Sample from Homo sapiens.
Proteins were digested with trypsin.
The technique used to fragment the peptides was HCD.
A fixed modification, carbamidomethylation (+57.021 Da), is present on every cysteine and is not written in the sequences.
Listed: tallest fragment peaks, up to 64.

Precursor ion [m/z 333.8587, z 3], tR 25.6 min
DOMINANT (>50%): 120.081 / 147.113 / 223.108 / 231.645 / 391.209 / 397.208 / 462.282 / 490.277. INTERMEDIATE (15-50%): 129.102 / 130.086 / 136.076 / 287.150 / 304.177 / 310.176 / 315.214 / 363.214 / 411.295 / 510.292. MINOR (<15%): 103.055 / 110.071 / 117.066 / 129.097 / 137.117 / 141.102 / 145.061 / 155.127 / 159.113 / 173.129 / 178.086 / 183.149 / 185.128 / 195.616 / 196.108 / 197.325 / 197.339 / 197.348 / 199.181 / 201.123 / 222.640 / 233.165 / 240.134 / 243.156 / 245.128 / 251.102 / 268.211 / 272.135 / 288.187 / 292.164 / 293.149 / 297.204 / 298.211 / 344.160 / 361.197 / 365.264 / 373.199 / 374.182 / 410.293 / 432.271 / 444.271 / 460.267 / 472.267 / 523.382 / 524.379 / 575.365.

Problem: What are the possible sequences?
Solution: FRSVISYK, very high

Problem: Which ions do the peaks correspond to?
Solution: 147.113 (y1) | 310.176 (y2) | 397.208 (y3) | 510.292 (y4) | 304.177 (b2) | 391.209 (b3) | 196.108 (b3(2+)) | 490.277 (b4) | 129.102 (y1-18) | 130.086 (y1-17) | 292.164 (y2-18) | 293.149 (y2-17) | 287.150 (b2-17) | 373.199 (b3-18) | 374.182 (b3-17) | 472.267 (b4-18) | 363.214 (a3) | 462.282 (a4) | 173.129 (int. IS-28) | 201.123 (int. IS) | 223.108 (int. SY-28) | 251.102 (int. SY) | 120.081 (F immonium) | 136.076 (Y immonium)

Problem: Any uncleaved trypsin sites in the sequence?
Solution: 1 altogether: after R2.